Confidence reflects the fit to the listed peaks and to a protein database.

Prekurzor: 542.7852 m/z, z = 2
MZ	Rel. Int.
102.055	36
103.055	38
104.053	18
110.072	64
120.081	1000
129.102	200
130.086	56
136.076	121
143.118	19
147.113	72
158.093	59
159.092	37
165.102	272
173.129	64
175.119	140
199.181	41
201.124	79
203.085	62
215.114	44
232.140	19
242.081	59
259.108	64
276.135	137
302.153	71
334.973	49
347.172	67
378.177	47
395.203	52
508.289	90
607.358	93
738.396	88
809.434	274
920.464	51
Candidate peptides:
1. FQAMVLYGR	0.99
Molecular formula: C50H77N13O12S
Mass error: +2.1 ppm
Cleavages seen: 7 of 8
Observed mass: 1083.556 Da
Identified fragments: y1 175.12; y2 232.14; y3 395.20; y4 508.29; y5 607.36; y6 738.40; y7 809.43; b2 276.14; b3 347.17; y1-NH3 158.09; y2-NH3 215.11; y3-NH3 378.18; y8-NH3 920.46; b2-NH3 259.11; int. AM 203.09; int. AMV 302.15; imm. M 104.05; imm. F 120.08; imm. Y 136.08

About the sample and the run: The sample is from Rattus norvegicus. Sample details: method: nanoLC-MS/MS, data-dependent acquisition, label-free. The protease here was trypsin.